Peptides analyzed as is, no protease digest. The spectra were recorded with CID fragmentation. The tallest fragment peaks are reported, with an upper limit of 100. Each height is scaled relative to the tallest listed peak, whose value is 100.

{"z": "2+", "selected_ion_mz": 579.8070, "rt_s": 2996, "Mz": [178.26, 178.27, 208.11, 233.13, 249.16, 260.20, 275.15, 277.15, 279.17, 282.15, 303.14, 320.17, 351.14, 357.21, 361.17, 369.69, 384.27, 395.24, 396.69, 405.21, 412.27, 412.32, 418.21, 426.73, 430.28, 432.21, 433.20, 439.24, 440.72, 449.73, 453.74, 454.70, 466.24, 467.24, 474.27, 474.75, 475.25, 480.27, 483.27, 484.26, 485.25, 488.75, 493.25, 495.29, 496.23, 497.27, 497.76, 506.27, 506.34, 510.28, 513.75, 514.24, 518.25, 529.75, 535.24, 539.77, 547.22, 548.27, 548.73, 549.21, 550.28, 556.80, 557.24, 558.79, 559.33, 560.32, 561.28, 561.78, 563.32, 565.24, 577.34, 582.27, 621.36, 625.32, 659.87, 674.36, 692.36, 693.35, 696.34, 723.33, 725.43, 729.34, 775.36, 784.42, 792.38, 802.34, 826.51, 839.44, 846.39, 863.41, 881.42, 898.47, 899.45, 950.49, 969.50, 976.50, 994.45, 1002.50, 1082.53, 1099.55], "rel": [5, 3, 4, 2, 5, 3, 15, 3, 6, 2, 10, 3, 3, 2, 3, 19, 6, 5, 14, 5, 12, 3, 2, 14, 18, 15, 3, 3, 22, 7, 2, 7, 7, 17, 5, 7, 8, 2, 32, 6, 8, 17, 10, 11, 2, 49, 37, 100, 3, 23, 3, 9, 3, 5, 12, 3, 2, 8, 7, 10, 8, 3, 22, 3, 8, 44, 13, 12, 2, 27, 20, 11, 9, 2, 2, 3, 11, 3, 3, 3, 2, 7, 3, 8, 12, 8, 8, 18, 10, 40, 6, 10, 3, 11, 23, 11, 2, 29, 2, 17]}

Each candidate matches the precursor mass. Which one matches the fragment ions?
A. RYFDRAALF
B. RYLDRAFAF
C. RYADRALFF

A: RYFDRAALF. Compare the matched b and y ions: 11 for A, 5 for B and 4 for C.

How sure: 0.99
Fragment matches: 279.17 -> y2; 577.34 -> y5; 839.44 -> y7; 1002.50 -> y8; 320.17 -> b2; 467.24 -> b3; 582.27 -> b4; 369.69 -> b5 2+; 405.21 -> b6 2+; 440.72 -> b7 2+; 497.27 -> b8 2+; 560.32 -> y5-NH3; 674.36 -> y6-H2O; 303.14 -> b2-NH3; 565.24 -> b4-NH3; 361.17 -> b5-NH3 2+; 792.38 -> b6-NH3; 396.69 -> b6-NH3 2+; 863.41 -> b7-NH3; 432.21 -> b7-NH3 2+; 976.50 -> b8-NH3; 488.75 -> b8-NH3 2+; 439.24 -> a3; 412.27 -> internal RAAL